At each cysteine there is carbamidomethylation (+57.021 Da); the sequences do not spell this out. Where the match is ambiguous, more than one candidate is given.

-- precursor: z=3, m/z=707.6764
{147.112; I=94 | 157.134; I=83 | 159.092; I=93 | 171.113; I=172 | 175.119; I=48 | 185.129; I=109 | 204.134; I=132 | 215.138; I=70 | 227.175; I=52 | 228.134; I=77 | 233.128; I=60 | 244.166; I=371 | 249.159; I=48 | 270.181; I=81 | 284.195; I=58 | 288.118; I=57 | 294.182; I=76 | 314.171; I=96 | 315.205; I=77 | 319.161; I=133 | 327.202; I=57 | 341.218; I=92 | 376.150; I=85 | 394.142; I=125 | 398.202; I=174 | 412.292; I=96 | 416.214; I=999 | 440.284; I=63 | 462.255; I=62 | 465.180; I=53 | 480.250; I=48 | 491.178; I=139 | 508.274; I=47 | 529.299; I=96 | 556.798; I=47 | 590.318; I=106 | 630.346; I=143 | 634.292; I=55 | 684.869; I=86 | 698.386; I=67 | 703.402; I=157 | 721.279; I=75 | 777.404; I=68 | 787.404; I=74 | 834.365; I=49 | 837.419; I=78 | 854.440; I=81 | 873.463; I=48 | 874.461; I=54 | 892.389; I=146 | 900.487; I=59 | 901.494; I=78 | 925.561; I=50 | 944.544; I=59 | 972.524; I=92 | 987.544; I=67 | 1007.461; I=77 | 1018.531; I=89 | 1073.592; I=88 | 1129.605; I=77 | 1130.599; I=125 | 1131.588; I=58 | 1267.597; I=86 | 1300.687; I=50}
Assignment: GLLGVGNNEPYDDFTIPN[Deamidated]GK
Assignment confidence: confident, 99%
Not ruled out: none found
Theoretical neutral mass: 2120.0062 Da; Precursor mass error: +0.5 ppm; Bonds covered: 13 of 19; Taxon: Psylliodes chrysocephalus
Ion assignments: 147.112 -> y1; 171.113 -> b2; 204.134 -> y2; 270.181 -> LGV internal; 284.195 -> b3; 319.161 -> y3; 327.202 -> LGVG internal; 341.218 -> b4; 376.150 -> PYD internal; 398.202 -> y4-H2O; 412.292 -> a5; 416.214 -> y4; 440.284 -> b5; 491.178 -> PYDD internal; 529.299 -> y5; 630.346 -> y6; 634.292 -> y11++; 777.404 -> y7; 837.419 -> b9-NH3; 854.440 -> b9; 1007.461 -> y9; 1267.597 -> y11

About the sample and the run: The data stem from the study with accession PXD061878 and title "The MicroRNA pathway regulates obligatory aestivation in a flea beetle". The sample was obtained from Psylliodes chrysocephalus. Recorded for this sample: material: whole body, adult females (pool of 4). Proteolysis: trypsin. Which instrument and fragmentation? Q Exactive and HCD.